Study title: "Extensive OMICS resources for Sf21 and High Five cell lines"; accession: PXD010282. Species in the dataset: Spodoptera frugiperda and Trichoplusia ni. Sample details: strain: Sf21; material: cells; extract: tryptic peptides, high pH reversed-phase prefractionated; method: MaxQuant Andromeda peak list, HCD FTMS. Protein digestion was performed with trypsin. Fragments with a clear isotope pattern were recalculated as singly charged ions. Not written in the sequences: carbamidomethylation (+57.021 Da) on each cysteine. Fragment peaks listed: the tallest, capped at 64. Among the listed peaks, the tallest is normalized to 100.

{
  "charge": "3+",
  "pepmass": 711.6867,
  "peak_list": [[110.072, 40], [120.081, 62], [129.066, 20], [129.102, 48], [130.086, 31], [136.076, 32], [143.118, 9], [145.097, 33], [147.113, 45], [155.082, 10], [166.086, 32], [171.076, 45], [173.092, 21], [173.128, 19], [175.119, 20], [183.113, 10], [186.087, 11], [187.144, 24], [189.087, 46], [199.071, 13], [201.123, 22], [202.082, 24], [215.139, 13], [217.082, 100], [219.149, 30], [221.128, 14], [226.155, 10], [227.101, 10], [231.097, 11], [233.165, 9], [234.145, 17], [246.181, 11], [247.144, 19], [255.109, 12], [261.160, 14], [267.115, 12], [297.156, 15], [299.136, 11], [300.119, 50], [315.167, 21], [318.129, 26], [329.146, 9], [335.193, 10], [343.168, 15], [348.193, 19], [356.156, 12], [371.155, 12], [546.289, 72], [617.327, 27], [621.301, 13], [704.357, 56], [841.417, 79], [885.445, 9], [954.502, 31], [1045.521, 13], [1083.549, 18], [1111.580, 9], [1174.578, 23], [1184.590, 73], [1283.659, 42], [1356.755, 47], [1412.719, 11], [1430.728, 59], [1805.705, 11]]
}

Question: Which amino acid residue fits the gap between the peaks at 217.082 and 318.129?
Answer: For a gap of 101.047, the match is threonine (T), with residue mass 101.048.

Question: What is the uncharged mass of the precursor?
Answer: 2132.038 Da, the result of (m/z minus 1.00728) times 3.

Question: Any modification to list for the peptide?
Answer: No, nothing to report.

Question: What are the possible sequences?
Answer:
#1 TDTANSIFVTEIHSAPNTSK [confident]

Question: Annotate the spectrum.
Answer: 217.08 b2; 841.42 y8; 1184.59 y11; 546.29 y5; 120.08 imm(F); 1430.73 y13; 704.36 y7; 300.12 b3-H2O; 129.10 y1-H2O; 189.09 a2; 147.11 y1; 1283.66 y12; 110.07 imm(H); 145.10 int. TA-CO; 954.50 y9; 130.09 y1-NH3; 219.15 int. FV-CO; 617.33 y6; 318.13 b3; 202.08 int. NS; 201.12 int. SI; 173.09 int. TA; 315.17 int. NSI; 173.13 int. SI-CO; 247.14 int. FV; 348.19 int. SIF; 1083.55 y10; 234.15 y2; 297.16 int. NSI-H2O; 261.16 int. IF; 199.07 b2-H2O; 371.16 b4-H2O; 186.09 int. AN; 231.10 int. TE; 155.08 int. TA-H2O; 335.19 y3; 183.11 int. SI-H2O; 233.17 int. IF-CO

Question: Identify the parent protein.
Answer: Uncharacterized protein LOC118281779 isoform X1 (LOC118281779, A0A9R0E878, Spodoptera frugiperda), residues 2468 to 2487; the same sequence is also encoded elsewhere (other genes: 1).

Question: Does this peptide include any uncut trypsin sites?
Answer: No.

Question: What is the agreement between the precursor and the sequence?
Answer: The calculated value is m/z 711.6868, and the resulting error is -0.1 ppm.